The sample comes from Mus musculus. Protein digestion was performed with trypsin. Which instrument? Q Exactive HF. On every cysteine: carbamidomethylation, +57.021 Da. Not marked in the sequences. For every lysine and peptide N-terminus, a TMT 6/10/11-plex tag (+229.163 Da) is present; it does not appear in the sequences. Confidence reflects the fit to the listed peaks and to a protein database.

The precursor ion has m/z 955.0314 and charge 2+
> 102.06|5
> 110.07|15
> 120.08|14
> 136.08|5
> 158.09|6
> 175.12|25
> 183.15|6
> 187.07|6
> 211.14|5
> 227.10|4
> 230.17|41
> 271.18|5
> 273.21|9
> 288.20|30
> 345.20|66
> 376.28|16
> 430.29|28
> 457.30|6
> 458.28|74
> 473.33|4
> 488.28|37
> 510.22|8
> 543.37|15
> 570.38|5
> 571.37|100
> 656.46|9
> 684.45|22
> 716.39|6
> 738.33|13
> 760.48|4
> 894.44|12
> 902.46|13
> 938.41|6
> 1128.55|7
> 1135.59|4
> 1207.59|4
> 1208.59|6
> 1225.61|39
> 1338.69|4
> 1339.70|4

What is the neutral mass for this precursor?
By the relation M = (m/z − 1.00728) × 2, M is 1908.048 Da.

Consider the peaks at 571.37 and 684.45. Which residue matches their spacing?
The observed gap, 113.08, agrees with the residue mass of leucine or isoleucine (L/I), 113.08.

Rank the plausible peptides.
DILIPPEGELDAELR
Estimated confidence: 0.99

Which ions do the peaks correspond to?
b3 571.37
b2 458.28
b1 345.20
tag ion 230.17
y11 1225.61
y4 488.28
y2 288.20
a2 430.29
y1 175.12
b4 684.45
a3 543.37
y8 902.46
a4 656.46
internal-PPEGE 510.22
y10 1128.55
y6 716.39
internal-IP-CO 183.15
y11-NH3 1208.59
internal-EG 187.07
y1-NH3 158.09
imm(E) 102.06
y2-NH3 271.18
internal-IP 211.14
y11-H2O 1207.59
y12 13C 1339.70
internal-PE 227.10
y12 1338.69

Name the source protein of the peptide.
Titin (Ttn, A2ASS6), residues 21475 to 21489.

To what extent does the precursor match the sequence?
The m/z should be 955.0276 in theory, so the error is +4.0 ppm.